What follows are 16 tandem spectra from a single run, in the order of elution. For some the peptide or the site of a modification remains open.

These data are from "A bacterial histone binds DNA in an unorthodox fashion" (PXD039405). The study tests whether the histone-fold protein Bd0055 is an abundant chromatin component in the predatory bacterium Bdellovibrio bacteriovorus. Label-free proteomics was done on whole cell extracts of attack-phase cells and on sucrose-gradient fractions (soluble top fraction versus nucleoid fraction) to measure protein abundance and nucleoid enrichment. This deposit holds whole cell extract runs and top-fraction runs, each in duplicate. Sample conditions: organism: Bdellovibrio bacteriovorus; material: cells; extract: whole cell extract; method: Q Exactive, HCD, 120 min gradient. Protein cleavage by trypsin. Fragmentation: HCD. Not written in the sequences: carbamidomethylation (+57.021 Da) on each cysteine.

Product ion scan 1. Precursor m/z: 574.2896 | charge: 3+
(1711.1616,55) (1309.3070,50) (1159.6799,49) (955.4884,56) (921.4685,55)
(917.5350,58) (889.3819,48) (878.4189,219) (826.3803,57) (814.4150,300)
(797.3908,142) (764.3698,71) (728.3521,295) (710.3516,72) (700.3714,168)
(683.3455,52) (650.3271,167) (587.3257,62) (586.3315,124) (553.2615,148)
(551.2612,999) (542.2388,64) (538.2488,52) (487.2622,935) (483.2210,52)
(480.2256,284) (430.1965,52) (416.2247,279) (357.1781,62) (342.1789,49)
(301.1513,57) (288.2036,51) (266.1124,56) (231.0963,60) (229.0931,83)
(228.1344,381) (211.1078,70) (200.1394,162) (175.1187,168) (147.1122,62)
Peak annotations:
* 175.1187 = y1 +R
* 480.2256 = y4 +GTM[Oxidation]
* 551.2612 = y5 +A
* 650.3271 = y6 +V
* 764.3698 = y7 +N
* 878.4189 = y8 +N
* 228.1344 = b2 +VQ
* 357.1781 = b3 +E
* 728.3521 = b7
* 955.4884 = b9 +IN
* 416.2247 = y4-CH4SO
* 487.2622 = y5-CH4SO
* 586.3315 = y6-CH4SO
* 700.3714 = y7-CH4SO
* 814.4150 = y8-CH4SO
* 211.1078 = b2-NH3
* 710.3516 = b7-H2O
* 200.1394 = a2
* 229.0931 = int NN
* 301.1513 = int ATQ
* 342.1789 = int INN
* 430.1965 = int QEAT
Candidates:
1) VQEATQAINNVAGTM[Oxidation]R picked at isotope +2 (confidence 0.99)
Protein match: Uncharacterized protein (B9G79_15745, A0A1Z3NBU3)
Neutral mass: 1719.847 Da (M+2 peak)

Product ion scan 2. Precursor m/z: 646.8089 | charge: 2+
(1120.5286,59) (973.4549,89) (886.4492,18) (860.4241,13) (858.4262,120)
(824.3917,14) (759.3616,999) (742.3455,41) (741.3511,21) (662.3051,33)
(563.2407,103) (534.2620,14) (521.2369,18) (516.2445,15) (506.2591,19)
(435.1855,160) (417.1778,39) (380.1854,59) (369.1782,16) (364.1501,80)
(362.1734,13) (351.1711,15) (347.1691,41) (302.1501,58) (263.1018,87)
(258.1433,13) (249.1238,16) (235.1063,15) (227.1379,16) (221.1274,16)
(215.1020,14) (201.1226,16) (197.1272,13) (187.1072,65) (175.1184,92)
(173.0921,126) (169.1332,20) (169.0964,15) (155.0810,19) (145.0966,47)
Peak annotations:
* 175.1184 = y1 +R
* 347.1691 = y3 +GD
* 563.2407 = y5 +SE
* 662.3051 = y6 +V
* 759.3616 = y7 +P
* 380.1854 = y7++
* 858.4262 = y8 +V
* 973.4549 = y9 +D
* 1120.5286 = y10 +F
* 173.0921 = b2 +AT
* 435.1855 = b4 +FD
* 534.2620 = b5 +V
* 741.3511 = y7-H2O
* 742.3455 = y7-NH3
* 155.0810 = b2-H2O
* 302.1501 = b3-H2O
* 417.1778 = b4-H2O
* 516.2445 = b5-H2O
* 145.0966 = a2
* 506.2591 = a5
* 169.0964 = int VS-H2O
* 169.1332 = int VP-CO
* 187.1072 = int VS
* 197.1272 = int VP
* 215.1020 = int DV
* 221.1274 = int TF-CO
* 235.1063 = int FD-CO
* 249.1238 = int TF
* 263.1018 = int FD
* 362.1734 = int FDV
* 364.1501 = int TFD
Candidates:
1) ATFDVPVSEGDR (confidence 0.99)
Protein match: DUF4097 domain-containing protein (B9G79_08675, A0A1Z3N850)
Neutral mass: 1291.603 Da

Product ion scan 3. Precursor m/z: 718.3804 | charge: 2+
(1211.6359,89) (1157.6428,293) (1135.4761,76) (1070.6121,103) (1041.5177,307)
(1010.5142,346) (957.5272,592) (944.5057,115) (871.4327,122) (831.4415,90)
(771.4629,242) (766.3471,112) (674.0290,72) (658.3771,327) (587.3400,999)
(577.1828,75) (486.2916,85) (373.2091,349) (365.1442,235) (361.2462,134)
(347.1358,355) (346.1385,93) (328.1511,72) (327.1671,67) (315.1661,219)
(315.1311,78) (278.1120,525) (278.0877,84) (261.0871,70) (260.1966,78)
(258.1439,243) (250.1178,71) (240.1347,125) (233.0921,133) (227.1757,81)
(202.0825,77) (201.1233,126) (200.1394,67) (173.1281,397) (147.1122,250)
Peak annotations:
* 147.1122 = y1 +K
* 260.1966 = y2 +L
* 361.2462 = y3 +T
* 587.3400 = y5 +PE
* 658.3771 = y6 +A
* 771.4629 = y7 +L
* 957.5272 = y9 +GE
* 1070.6121 = y10 +L
* 1157.6428 = y11 +S
* 278.1120 = b2 +YN
* 365.1442 = b3 +S
* 261.0871 = b2-NH3
* 347.1358 = b3-H2O
* 250.1178 = a2
* 173.1281 = int SL-CO
* 201.1233 = int SL
* 202.0825 = int NS
* 240.1347 = int SLG-H2O
* 258.1439 = int SLG
* 315.1661 = int NSL
* 328.1511 = int PET
Candidates:
1) YNSLGELAPETLK picked at isotope +1 (confidence 0.99)
Protein match: Zn-dependent protease (B9G79_14955, A0A1Z3NDL9)
Neutral mass: 1434.746 Da (M+1 peak)

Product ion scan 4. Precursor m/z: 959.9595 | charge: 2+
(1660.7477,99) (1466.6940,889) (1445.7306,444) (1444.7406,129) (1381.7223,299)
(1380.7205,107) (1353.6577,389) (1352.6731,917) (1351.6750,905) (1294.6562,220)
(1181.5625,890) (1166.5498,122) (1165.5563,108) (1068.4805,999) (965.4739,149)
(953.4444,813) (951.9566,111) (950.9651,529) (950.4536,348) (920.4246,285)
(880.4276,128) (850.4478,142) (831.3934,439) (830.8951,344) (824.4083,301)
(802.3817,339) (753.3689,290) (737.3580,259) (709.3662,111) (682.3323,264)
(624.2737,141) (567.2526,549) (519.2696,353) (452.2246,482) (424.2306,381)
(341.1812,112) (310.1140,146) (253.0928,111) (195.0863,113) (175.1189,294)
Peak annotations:
* 175.1189 = y1 +R
* 519.2696 = y4 +SWA
* 682.3323 = y5 +Y
* 753.3689 = y6 +A
* 824.4083 = y7 +A
* 953.4444 = y8 +E
* 1068.4805 = y9 +D
* 1181.5625 = y10 +I
* 1294.6562 = y11 +L
* 1351.6750 = y12 +G
* 1466.6940 = y13 +D
* 802.3817 = y14++ +H
* 1660.7477 = y15 +G
* 830.8951 = y15++
* 880.4276 = y16++ +V
* 452.2246 = b5
* 567.2526 = b6 +D
* 624.2737 = b7 +G
* 737.3580 = b8 +L
* 850.4478 = b9 +I
* 965.4739 = b10 +D
* 1165.5563 = b12 +EA
* 424.2306 = a5
* 709.3662 = a8
* 950.4536 = parent-H2O++
* 195.0863 = int GH
* 253.0928 = int HD
* 310.1140 = int GHD
* 831.3934 = y15++ isotope
* 1166.5498 = b12 isotope
* 1352.6731 = y12 isotope
Candidates:
1) ASVGHDGLIDEAAYSWAR picked at isotope +1 (confidence 0.99)
Protein match: Aminopeptidase (B9G79_06505, A0A1Z3N6X9)
Neutral mass: 1917.904 Da (M+1 peak)

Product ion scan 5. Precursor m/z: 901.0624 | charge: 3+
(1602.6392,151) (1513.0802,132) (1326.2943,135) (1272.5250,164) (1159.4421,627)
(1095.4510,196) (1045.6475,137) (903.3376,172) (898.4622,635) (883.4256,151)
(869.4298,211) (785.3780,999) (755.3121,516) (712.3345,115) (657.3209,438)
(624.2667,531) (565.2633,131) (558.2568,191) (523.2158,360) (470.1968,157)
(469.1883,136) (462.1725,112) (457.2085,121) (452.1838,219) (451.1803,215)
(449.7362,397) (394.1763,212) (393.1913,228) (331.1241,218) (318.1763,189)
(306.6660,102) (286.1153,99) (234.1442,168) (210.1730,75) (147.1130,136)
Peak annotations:
* 147.1130 = y1 +K
* 234.1442 = y2 +S
* 394.1763 = y3 +C
* 523.2158 = y4 +E
* 624.2667 = y5 +T
* 755.3121 = y6 +M
* 1159.4421 = y9 +EQM[Oxidation]
* 1272.5250 = y10 +L
* 1602.6392 = y13 +TND
* 558.2568 = b7
* 657.3209 = b8 +V
* 785.3780 = b9 +Q
* 898.4622 = b10 +L
* 1095.4510 = y9-CH4SO
* 331.1241 = int TND
Candidates:
1) TPSGGSAVQLAETNDLEQM[Oxidation]MTECSK picked at isotope +1 (confidence 0.85)
2) TPSGGSAVQLAETN[Deamidated]DLEQM[Oxidation]MTECSK (confidence 0.10)
Protein match: Uncharacterized protein (Bd2212, Q6ML11)
Neutral mass: 2700.165 Da (M+1 peak)

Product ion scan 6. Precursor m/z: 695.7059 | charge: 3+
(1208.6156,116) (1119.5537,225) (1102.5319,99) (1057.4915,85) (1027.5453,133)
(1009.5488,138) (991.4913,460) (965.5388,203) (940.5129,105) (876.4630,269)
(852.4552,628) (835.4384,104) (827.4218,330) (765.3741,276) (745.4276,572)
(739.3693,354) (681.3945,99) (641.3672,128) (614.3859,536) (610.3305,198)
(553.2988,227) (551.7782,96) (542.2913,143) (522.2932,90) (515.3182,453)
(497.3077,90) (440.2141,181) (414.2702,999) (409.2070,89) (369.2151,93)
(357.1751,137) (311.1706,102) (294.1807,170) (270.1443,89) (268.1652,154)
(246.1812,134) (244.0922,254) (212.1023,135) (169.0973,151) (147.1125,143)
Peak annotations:
* 147.1125 = y1 +K
* 246.1812 = y2 +V
* 414.2702 = y4 +PA
* 515.3182 = y5 +T
* 614.3859 = y6 +V
* 745.4276 = y7 +M
* 876.4630 = y8 +M
* 991.4913 = y9 +D
* 1119.5537 = y10 +Q
* 610.3305 = b6
* 739.3693 = b7 +E
* 852.4552 = b8 +L
* 965.5388 = b9 +I
* 1208.6156 = b11 +QD
* 497.3077 = y5-H2O
* 1102.5319 = y10-NH3
* 835.4384 = b8-NH3
* 169.0973 = int PA
* 212.1023 = int PN
* 244.0922 = int QD
* 268.1652 = int PAV
* 270.1443 = int TPA
* 311.1706 = int PNV
* 357.1751 = int IQD
* 369.2151 = int VTPA
* 440.2141 = int PNVE
* 553.2988 = int PNVEL
Candidates:
1) GNKPNVELIQDMMVTPAVK picked at isotope +1 (confidence 0.90)
Protein match: Cytochrome c domain-containing protein (B9G79_10820, A0A1Z3N971)
Neutral mass: 2084.096 Da (M+1 peak)

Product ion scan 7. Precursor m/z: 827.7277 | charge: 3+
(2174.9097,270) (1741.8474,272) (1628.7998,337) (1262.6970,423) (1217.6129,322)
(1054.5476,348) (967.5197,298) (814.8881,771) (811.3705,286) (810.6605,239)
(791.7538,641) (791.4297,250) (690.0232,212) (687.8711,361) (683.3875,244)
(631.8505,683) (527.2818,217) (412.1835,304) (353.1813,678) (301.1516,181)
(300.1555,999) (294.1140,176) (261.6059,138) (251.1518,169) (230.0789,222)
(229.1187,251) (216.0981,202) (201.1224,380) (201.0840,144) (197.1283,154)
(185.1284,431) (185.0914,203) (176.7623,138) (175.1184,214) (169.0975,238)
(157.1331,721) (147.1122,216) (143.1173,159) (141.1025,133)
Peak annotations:
* 147.1122 = y1 +K
* 967.5197 = y9
* 1054.5476 = y10 +S
* 1217.6129 = y11 +Y
* 1628.7998 = y15
* 814.8881 = y15++
* 185.1284 = b2 +AL
* 300.1555 = b3 +D
* 157.1331 = a2
* 412.1835 = int PAQD
Candidates:
1) ALDIEYM[Oxidation]PAQDYSGLDGVEHIK picked at isotope +1 (confidence 0.90)
Protein match: UvrABC system protein A (B9G79_17500, A0A1Z3NCS7)
Neutral mass: 2480.161 Da (M+1 peak)

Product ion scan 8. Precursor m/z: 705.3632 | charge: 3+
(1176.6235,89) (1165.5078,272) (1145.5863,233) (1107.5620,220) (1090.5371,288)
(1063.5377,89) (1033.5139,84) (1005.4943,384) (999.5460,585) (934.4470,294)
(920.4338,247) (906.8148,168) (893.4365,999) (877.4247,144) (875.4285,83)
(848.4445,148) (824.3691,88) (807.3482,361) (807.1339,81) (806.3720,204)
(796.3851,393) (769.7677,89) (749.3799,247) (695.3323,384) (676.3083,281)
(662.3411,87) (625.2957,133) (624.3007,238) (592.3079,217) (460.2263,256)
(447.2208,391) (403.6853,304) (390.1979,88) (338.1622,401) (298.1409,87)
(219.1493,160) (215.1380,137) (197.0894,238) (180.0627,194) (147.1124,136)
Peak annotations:
* 147.1124 = y1 +K
* 390.1979 = y3 +QD
* 624.3007 = y5 +SF
* 695.3323 = y6 +A
* 796.3851 = y7 +T
* 893.4365 = y8 +P
* 447.2208 = y8++
* 1063.5377 = y10 +GL
* 1176.6235 = y11 +L
* 662.3411 = y18+++
* 824.3691 = b7
* 1107.5620 = b10 +LLG
* 875.4285 = y8-H2O
* 676.3083 = b6-NH3
* 338.1622 = b6-H2O++
* 807.3482 = b7-NH3
* 403.6853 = b7-H2O++
* 920.4338 = b8-NH3
* 460.2263 = b8-H2O++
* 1033.5139 = b9-NH3
* 1090.5371 = b10-NH3
Candidates:
1) QAEQVHMLLGLPTASFQDK picked at isotope +1 (confidence 0.99)
Protein match: Peptidase M16 (B9G79_11095, A0A1Z3N9H7)
Neutral mass: 2113.068 Da (M+1 peak)

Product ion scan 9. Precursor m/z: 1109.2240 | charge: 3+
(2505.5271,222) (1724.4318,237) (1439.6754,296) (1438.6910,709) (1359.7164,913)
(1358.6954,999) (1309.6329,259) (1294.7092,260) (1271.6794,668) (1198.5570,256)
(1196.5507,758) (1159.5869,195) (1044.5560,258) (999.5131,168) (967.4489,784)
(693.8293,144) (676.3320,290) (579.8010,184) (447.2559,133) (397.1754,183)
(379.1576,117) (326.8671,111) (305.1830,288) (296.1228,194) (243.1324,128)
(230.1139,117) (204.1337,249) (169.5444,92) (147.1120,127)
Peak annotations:
* 147.1120 = y1 +K
* 204.1337 = y2 +G
* 305.1830 = y3 +T
* 447.2559 = y5 +AA
* 676.3320 = y7 +ND
* 967.4489 = y9 +YQ
* 1196.5507 = y11 +TQ
* 1309.6329 = y12 +I
* 1438.6910 = y13 +E
* 1044.5560 = b9
* 579.8010 = b10++ +N
* 1271.6794 = b11 +L
* 1358.6954 = b12 +S
* 1294.7092 = b12-CH4SO
* 999.5131 = b18-NH3++
* 230.1139 = int TQ
* 243.1324 = int IE
Candidates:
1) IVM[Oxidation]SDRNVLNLSPDTTIEITQYQNDAATGK picked at isotope +2 (confidence 0.90)
Protein match: FecR protein domain-containing protein (B9G79_06095, A0A1Z3N6U7)
Neutral mass: 3324.650 Da (M+2 peak)

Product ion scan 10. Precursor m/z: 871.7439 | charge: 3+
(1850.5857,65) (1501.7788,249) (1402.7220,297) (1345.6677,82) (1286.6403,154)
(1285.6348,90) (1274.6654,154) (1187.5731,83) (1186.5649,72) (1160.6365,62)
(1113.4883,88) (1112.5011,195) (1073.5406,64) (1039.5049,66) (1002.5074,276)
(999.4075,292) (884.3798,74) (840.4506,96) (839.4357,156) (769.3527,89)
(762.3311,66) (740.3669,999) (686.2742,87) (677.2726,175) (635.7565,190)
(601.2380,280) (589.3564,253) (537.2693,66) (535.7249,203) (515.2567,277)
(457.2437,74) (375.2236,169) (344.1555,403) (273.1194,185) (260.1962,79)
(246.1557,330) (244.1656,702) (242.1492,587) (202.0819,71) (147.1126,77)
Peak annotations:
* 246.1557 = y2 +AR
* 515.2567 = y5 +PGD
* 740.3669 = y7 +PQ
* 839.4357 = y8 +V
* 1002.5074 = y9 +Y
* 1073.5406 = y10 +A
* 537.2693 = y10++
* 202.0819 = b2 +NS
* 273.1194 = b3 +A
* 344.1555 = b4 +A
* 457.2437 = b5 +I
Candidates:
1) NSAAIN[Deamidated]GLSSCAAGYTAYVPQPGDAR picked at isotope +1 (confidence 0.70)
2) NSAAINGLSSCAAGYTAYVPQPGDAR picked at isotope +2 (confidence 0.20)
Protein match: Cell wall surface anchor family protein (Bd2872, Q6MJA9)
Neutral mass: 2612.210 Da (M+1 peak)

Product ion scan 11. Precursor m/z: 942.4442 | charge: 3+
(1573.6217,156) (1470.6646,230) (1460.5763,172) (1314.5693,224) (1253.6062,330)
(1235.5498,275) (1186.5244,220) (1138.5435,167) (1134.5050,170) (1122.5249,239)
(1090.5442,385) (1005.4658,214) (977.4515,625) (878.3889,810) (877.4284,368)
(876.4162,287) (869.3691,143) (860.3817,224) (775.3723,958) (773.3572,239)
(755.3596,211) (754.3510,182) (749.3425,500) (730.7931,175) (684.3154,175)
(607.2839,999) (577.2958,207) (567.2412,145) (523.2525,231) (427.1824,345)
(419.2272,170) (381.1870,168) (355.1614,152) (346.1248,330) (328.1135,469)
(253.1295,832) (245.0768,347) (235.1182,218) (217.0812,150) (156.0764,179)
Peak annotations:
* 156.0764 = y1 +H
* 253.1295 = y2 +P
* 381.1870 = y4 +GA
* 607.2839 = y6 +PE
* 775.3723 = y8 +PA
* 876.4162 = y9 +T
* 1005.4658 = y10 +E
* 1134.5050 = y11 +E
* 1235.5498 = y12 +T
* 245.0768 = b2 +DE
* 346.1248 = b3 +T
* 773.3572 = b8
* 235.1182 = y2-H2O
* 328.1135 = b3-H2O
* 427.1824 = b4-H2O
* 684.3154 = b7-H2O
* 755.3596 = b8-H2O
* 217.0812 = a2
* 355.1614 = int APEG
* 523.2525 = int PAPEGA
Candidates:
1) DETVTGVAVVAEDETATEETPAPEGAPH picked at isotope +3 (confidence 0.90)
Protein match: DNA gyrase subunit A (gyrA, Q6MRR7)
Neutral mass: 2824.311 Da (M+3 peak)

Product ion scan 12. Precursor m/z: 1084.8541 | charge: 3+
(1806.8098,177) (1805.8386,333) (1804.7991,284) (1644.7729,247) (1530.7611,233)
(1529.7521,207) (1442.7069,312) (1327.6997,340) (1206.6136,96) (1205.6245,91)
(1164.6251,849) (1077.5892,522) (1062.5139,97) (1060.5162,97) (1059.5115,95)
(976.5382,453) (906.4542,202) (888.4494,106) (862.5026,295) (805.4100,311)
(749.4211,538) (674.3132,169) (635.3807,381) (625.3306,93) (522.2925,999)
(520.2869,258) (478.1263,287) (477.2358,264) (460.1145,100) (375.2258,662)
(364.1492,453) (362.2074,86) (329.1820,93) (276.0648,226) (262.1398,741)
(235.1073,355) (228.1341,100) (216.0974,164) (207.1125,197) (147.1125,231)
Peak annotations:
* 147.1125 = y1 +K
* 262.1398 = y2 +D
* 375.2258 = y3 +I
* 522.2925 = y4 +F
* 635.3807 = y5 +L
* 749.4211 = y6 +N
* 862.5026 = y7 +L
* 976.5382 = y8 +N
* 1077.5892 = y9 +T
* 1164.6251 = y10 +S
* 1327.6997 = y11 +Y
* 1442.7069 = y12 +D
* 1529.7521 = y13 +S
* 1644.7729 = y14 +D
* 1804.7991 = y15 +C
* 235.1073 = b2 +YA
* 364.1492 = b3 +E
* 477.2358 = b4 +L
* 805.4100 = b7 +SQL
* 906.4542 = b8 +T
* 674.3132 = b6-H2O
* 888.4494 = b8-H2O
* 1059.5115 = b11-H2O
* 207.1125 = a2
* 216.0974 = int SQ
* 228.1341 = int NL
* 276.0648 = int CD
* 329.1820 = int LSQ
* 478.1263 = int CDSD
* 1060.5162 = b11-H2O isotope
* 1530.7611 = y13 isotope
Candidates:
1) YAELSQLTGGGIGSICDSDYSTNLNLFIDK picked at isotope +1 (confidence 0.99)
Protein match: VWFA domain-containing protein (B9G79_15300, A0A1Z3NBI4)
Neutral mass: 3251.540 Da (M+1 peak)

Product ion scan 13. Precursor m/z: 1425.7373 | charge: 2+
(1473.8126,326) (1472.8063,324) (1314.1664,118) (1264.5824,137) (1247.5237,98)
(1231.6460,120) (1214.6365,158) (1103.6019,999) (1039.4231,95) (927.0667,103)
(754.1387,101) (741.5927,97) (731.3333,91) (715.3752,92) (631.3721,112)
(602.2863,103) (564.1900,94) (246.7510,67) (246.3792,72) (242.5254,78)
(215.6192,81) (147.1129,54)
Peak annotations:
* 147.1129 = y1 +K
* 631.3721 = y5
* 1103.6019 = y9
* 1231.6460 = y10 +Q
* 1472.8063 = y12 +LQ
* 1264.5824 = b11
* 1214.6365 = y10-NH3
* 602.2863 = int PDFLE
* 1473.8126 = y12 isotope
Candidates:
1) LSDSVQQSYQQILQQPDFLELIEK picked at isotope +1 (confidence 0.90)
Protein match: Phosphoenolpyruvate carboxylase (B9G79_15375, A0A1Z3NBK1)
Neutral mass: 2849.460 Da (M+1 peak)

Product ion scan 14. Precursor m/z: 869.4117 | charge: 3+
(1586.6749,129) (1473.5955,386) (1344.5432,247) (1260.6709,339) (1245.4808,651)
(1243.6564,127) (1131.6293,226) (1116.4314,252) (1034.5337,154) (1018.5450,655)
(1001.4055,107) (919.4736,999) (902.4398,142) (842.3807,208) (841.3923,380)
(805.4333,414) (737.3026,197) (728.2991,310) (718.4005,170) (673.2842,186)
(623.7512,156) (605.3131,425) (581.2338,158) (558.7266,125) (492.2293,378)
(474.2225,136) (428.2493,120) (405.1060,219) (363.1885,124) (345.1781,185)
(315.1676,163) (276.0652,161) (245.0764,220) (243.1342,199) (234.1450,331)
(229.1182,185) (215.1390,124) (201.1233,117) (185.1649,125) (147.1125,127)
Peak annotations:
* 147.1125 = y1 +K
* 234.1450 = y2 +S
* 363.1885 = y3 +E
* 492.2293 = y4 +E
* 605.3131 = y5 +I
* 718.4005 = y6 +L
* 805.4333 = y7 +S
* 919.4736 = y8 +N
* 1018.5450 = y9 +V
* 1131.6293 = y10 +L
* 1260.6709 = y11 +E
* 581.2338 = b6
* 728.2991 = b7 +F
* 841.3923 = b8 +I
* 1001.4055 = b9 +C
* 1116.4314 = b10 +D
* 558.7266 = b10++
* 1245.4808 = b11 +E
* 1344.5432 = b12 +V
* 1473.5955 = b13 +E
* 737.3026 = b13++
* 1586.6749 = b14 +L
* 345.1781 = y3-H2O
* 474.2225 = y4-H2O
* 902.4398 = y8-NH3
* 1243.6564 = y11-NH3
* 201.1233 = int SL
* 215.1390 = int EL-CO
* 229.1182 = int EV
* 243.1342 = int EL
* 245.0764 = int DE
* 276.0652 = int CD
* 315.1676 = int NSL
* 405.1060 = int CDE
* 428.2493 = int NSLI
Candidates:
1) GDGDVHFICDEVELVNSLIEESK picked at isotope +2 (confidence 0.99)
Protein match: DUF4442 domain-containing protein (Bd2157, Q6ML61)
Neutral mass: 2605.213 Da (M+2 peak)

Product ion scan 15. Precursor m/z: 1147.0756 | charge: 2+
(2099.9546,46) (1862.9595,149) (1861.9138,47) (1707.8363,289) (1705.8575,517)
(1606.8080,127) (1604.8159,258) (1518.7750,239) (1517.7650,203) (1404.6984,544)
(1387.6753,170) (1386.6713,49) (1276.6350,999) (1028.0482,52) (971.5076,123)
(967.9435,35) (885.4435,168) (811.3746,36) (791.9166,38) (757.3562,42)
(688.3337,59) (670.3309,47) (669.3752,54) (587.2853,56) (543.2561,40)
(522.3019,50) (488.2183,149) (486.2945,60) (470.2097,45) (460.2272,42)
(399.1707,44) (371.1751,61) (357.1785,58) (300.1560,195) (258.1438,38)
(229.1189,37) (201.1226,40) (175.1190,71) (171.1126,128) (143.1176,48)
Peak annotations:
* 175.1190 = y1 +R
* 522.3019 = y4 +SFL
* 669.3752 = y5 +F
* 885.4435 = y7 +SE
* 1276.6350 = y10 +PFF
* 1404.6984 = y11 +Q
* 1517.7650 = y12 +I
* 1604.8159 = y13 +S
* 1705.8575 = y14 +T
* 171.1126 = b2 +AV
* 300.1560 = b3 +E
* 488.2183 = b5 +MG
* 587.2853 = b6 +V
* 688.3337 = b7 +T
* 1386.6713 = y11-H2O
* 1387.6753 = y11-NH3
* 470.2097 = b5-H2O
* 670.3309 = b7-H2O
* 757.3562 = b8-H2O
* 143.1176 = a2
* 201.1226 = int VT
* 229.1189 = int VE
* 258.1438 = int GVT
* 1518.7750 = y12 isotope
Candidates:
1) AVEMGVTSIQPFFSEFSFLR picked at isotope +1 (confidence 0.98)
Protein match: Ribosomal RNA small subunit methyltransferase E (Bd3271, Q6MI96)
Neutral mass: 2292.137 Da (M+1 peak)

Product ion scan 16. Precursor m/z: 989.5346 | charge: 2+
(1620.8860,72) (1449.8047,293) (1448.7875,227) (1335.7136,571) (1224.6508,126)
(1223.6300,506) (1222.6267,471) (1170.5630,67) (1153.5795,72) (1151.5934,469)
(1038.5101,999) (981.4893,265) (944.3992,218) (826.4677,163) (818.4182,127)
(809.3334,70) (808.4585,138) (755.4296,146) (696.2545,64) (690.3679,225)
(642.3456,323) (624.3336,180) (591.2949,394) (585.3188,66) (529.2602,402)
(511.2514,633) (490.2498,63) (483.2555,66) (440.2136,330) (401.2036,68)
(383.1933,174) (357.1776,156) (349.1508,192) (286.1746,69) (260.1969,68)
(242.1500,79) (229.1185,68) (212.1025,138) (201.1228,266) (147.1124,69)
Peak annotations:
* 147.1124 = y1 +K
* 260.1969 = y2 +I
* 490.2498 = y4 +DD
* 591.2949 = y5 +T
* 690.3679 = y6 +V
* 818.4182 = y7 +Q
* 981.4893 = y8 +Y
* 1038.5101 = y9 +G
* 1151.5934 = y10 +L
* 1222.6267 = y11 +A
* 1335.7136 = y12 +L
* 1448.7875 = y13 +I
* 1620.8860 = y15 +TA
* 229.1185 = b2 +DL
* 357.1776 = b3 +Q
* 529.2602 = b5 +TA
* 642.3456 = b6 +I
* 755.4296 = b7 +L
* 826.4677 = b8 +A
* 440.2136 = b4-H2O
* 511.2514 = b5-H2O
* 624.3336 = b6-H2O
* 808.4585 = b8-H2O
* 201.1228 = a2
* 242.1500 = int LQ
* 286.1746 = int TAI
* 349.1508 = int GYQ
* 1223.6300 = y11 isotope
Candidates:
1) DLQTAILALGYQVTDDIK picked at isotope +1 (confidence 0.99)
Protein match: Porin domain-containing protein (B9G79_13530, A0A1Z3NAP5)
Neutral mass: 1977.055 Da (M+1 peak)